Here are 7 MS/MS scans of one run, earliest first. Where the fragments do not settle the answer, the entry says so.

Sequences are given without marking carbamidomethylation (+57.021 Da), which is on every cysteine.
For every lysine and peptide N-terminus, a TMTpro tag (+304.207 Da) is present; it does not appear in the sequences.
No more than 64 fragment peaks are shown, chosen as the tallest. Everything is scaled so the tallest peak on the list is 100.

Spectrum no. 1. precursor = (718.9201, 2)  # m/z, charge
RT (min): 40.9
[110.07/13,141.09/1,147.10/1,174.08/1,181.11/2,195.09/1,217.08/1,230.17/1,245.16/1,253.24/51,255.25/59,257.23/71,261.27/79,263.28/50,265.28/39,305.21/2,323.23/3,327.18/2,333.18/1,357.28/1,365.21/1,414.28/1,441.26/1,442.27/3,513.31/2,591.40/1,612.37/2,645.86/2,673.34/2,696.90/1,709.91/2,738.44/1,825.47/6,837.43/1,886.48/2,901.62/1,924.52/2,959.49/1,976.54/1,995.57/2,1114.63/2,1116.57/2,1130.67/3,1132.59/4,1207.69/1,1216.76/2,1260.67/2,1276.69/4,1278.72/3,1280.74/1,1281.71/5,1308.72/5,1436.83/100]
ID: HAVSEGTK
Match confidence: 0.90
Chemical formula: C50[13C]14H107N13[15N]4O19
Assigned peaks: immonium H (110.07) | cleaved tag (305.21) | a1+ (414.28) | b1+ (442.27) | b2+ (513.31) | b3+ (612.37) | precursor-H2O++ (709.91) | y4+ (738.44) | y5+ (825.47) | y6+ (924.52) | y7+ (995.57) | precursor+ (1436.83)

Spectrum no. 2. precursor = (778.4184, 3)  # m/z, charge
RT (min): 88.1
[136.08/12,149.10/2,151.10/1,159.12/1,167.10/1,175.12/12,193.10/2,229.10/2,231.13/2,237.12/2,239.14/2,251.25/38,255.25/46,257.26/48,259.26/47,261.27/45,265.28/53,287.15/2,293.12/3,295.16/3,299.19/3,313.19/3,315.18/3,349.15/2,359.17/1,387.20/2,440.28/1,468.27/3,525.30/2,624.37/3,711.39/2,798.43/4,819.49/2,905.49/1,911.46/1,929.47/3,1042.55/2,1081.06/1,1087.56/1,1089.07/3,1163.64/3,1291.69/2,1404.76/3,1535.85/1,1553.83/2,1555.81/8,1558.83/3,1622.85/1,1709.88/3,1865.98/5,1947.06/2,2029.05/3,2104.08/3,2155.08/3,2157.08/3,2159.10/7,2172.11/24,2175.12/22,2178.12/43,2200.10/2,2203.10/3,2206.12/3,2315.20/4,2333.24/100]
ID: YGVSSMIQSQEKPDR
Match confidence: 0.90
Chemical formula: C88[13C]14H167N23[15N]4O32S
Assigned peaks: immonium Y (136.08) | y1+ (175.12) | y3+ (387.20) | a1+ (440.28) | b1+ (468.27) | b2+ (525.30) | b3+ (624.37) | b4+ (711.39) | b5+ (798.43) | y4+ (819.49) | b6-H2O+ (911.46) | b6+ (929.47) | b7+ (1042.55) | y7+ (1163.64) | y8+ (1291.69) | y9+ (1404.76) | y11+ (1622.85) | y12+ (1709.88) | y14+ (1865.98) | b12+ (1947.06) | b14+ (2159.10) | precursor+ (2333.24)

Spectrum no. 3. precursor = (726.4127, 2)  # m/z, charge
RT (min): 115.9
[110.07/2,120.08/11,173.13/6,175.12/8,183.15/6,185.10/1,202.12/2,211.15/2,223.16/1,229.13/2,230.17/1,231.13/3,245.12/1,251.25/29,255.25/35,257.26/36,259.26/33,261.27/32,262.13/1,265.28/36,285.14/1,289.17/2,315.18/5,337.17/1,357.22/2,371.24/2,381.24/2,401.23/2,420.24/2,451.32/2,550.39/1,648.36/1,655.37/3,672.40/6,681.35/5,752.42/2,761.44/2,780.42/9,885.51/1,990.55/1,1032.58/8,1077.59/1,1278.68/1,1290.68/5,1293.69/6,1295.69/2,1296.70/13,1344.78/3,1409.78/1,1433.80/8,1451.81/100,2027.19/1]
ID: DFNVPLSISR
Match confidence: 0.90
Chemical formula: C59[13C]7H107N15[15N]2O19
Assigned peaks: immonium F (120.08) | y1+ (175.12) | y3-H2O+ (357.22) | b1+ (420.24) | y6-NH3+ (655.37) | y6+ (672.40) | b3+ (681.35) | a4+ (752.42) | b4+ (780.42) | y8+ (885.51) | b6+ (990.55) | y9+ (1032.58) | b7+ (1077.59) | precursor+ (1451.81)

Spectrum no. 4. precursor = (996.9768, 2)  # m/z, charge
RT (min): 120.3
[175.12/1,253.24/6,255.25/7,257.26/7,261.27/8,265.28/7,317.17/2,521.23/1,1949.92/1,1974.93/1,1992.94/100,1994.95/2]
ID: GTDIMYTGTIDCWR
Match confidence: 0.60
Assigned peaks: y1+ (175.12) | y3+ (521.23) | precursor+ (1992.94)

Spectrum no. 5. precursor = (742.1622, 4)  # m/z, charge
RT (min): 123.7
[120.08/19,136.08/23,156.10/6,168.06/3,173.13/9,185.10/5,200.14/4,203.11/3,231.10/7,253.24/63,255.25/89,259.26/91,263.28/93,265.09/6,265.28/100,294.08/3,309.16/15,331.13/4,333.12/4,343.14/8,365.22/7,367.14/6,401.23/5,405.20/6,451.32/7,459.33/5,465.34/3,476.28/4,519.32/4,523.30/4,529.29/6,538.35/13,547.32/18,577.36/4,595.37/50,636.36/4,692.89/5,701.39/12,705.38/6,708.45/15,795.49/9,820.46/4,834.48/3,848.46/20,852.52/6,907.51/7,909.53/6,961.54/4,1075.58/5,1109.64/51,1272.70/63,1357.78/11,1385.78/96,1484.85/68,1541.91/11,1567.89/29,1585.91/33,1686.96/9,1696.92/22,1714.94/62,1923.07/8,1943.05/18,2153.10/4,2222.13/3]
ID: EKGADYLVTEVENGGSLGSK
Match confidence: 0.99
Chemical formula: C111[13C]21H216N26[15N]6O43
Assigned peaks: immonium Y (136.08) | int. TE (231.10) | y1+ (451.32) | y2+ (538.35) | y3-H2O+ (577.36) | y3+ (595.37) | y4+ (708.45) | y5+ (795.49) | b11++ (907.51) | y7+ (909.53) | b5+ (1109.64) | b6+ (1272.70) | a7+ (1357.78) | b7+ (1385.78) | b8+ (1484.85) | b9-H2O+ (1567.89) | b9+ (1585.91) | b10-H2O+ (1696.92) | b10+ (1714.94) | b12+ (1943.05)

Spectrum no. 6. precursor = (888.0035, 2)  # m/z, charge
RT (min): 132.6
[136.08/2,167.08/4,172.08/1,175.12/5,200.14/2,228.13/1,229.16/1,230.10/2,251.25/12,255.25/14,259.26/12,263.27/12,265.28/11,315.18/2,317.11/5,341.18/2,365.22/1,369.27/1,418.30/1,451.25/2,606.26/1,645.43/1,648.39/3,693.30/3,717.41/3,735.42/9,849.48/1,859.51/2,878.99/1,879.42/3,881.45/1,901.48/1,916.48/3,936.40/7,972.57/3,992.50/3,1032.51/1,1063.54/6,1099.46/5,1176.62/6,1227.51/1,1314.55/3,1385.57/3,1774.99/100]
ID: LNLVDLAGSENIGR
Match confidence: 0.90
Chemical formula: C70[13C]7H132N20[15N]2O25
Assigned peaks: y1+ (175.12) | b1+ (418.30) | b3+ (645.43) | b5+ (859.51) | precursor-H2O++ (878.99) | y9+ (916.48)

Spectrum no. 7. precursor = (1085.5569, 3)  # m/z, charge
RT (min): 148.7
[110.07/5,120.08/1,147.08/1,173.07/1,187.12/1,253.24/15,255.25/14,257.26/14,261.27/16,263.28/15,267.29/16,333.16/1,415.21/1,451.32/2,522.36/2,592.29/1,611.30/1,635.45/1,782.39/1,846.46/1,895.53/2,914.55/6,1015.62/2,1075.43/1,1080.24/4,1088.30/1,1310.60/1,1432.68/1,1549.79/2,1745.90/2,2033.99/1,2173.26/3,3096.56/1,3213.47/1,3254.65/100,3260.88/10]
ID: DGDVTVTNDGATILSMMDVDHQIAK
Match confidence: 0.60
Assigned peaks: immonium H (110.07) | y1+ (451.32) | y2+ (522.36) | b3+ (592.29) | y3+ (635.45) | y12++ (846.46) | b22++ (1310.60) | b12-H2O+ (1432.68) | b15-H2O+ (1745.90) | precursor+ (3254.65)

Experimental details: In terms of species, the sample is from Cricetulus griseus. Experimental condition: run type: fraction series; strain: CHO-K1 GS; material: cells; extract: tryptic peptides, high pH reversed-phase fraction; fraction: fraction 3. Digestion: trypsin. Tandem mass spectra were obtained on timsTOF Pro.